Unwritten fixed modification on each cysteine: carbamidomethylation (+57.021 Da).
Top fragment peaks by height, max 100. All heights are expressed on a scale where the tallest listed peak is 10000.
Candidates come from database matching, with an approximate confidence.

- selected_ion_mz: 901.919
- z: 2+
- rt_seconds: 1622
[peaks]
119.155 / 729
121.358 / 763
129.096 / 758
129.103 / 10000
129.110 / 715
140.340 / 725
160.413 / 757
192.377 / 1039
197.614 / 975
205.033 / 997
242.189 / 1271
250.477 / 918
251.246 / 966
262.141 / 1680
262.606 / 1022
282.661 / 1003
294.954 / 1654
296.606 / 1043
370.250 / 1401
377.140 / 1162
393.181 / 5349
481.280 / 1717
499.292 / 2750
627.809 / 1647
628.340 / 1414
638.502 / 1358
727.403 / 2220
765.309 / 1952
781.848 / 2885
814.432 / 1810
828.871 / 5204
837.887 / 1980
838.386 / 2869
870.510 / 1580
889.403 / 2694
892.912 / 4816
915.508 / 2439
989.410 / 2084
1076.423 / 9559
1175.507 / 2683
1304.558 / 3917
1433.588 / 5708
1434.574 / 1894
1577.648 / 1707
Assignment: GALKEEVSSHDQEMDK
How sure: almost certain
PTMs: none
Theoretical neutral mass: 1801.8152 Da
Cleavages seen: 10 of 15
Peak annotations: 129.10 y1-H2O; 242.19 int LK; 262.14 y2; 370.25 b4; 393.18 y3; 481.28 b5-H2O; 499.29 b5; 628.34 b6; 727.40 b7; 765.31 y6; 814.43 b8; 828.87 b15^2+; 837.89 y14^2+; 838.39 y14^2+ 13C; 892.91 prec-H2O^2+; 989.41 y8; 1076.42 y9; 1175.51 y10; 1304.56 y11; 1433.59 y12

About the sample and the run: organism=Homo sapiens. Proteins were digested with trypsin. MS2 fragmentation method: HCD.